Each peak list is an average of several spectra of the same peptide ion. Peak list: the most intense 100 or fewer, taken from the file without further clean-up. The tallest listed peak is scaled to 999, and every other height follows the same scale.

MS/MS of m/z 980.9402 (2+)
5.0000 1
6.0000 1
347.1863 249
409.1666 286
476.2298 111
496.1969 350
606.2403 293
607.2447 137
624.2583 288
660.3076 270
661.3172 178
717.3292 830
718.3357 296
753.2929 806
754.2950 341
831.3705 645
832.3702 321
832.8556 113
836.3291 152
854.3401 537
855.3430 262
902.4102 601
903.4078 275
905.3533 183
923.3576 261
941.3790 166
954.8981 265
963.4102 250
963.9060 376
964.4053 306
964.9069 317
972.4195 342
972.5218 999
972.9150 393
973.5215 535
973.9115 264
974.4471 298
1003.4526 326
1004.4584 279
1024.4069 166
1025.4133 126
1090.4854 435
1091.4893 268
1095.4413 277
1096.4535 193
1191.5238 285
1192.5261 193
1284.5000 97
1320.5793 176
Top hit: QPAESQETSTANGPSEAEK (secure)
Formula: C78H125N23O36
Matched intensity: 64%
Cleavages seen: 11 of 18
Stretches of unproven order: Q1-A3, E4-Q6, P14-S15, A17-K19
Peaks accounted for: 347.1863 -> y3 +AEK, 476.2298 -> y4 +E, 660.3076 -> y6 +PS, 717.3292 -> y7 +G, 831.3705 -> y8 +N, 902.4102 -> y9 +A, 1003.4526 -> y10 +T, 1090.4854 -> y11 +S, 1191.5238 -> y12 +T, 1320.5793 -> y13 +E, 832.8556 -> y16(2+) +ESQ, 409.1666 -> b4-NH3, 496.1969 -> b5-NH3, 624.2583 -> b6-NH3, 753.2929 -> b7-NH3, 854.3401 -> b8-NH3, 941.3790 -> b9-NH3, 1284.5000 -> b13-NH3, 972.4195 -> prec-NH3(2+), 661.3172 -> y6 13C, 718.3357 -> y7 13C, 754.2950 -> b7-NH3 13C, 832.3702 -> y8 13C, 855.3430 -> b8-NH3 13C, 903.4078 -> y9 13C, 972.9150 -> prec-NH3(2+) 13C, 1004.4584 -> y10 13C, 1091.4893 -> y11 13C, 1192.5261 -> y12 13C

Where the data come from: The sample under study is from Zea mays. Fragmentation used: CID.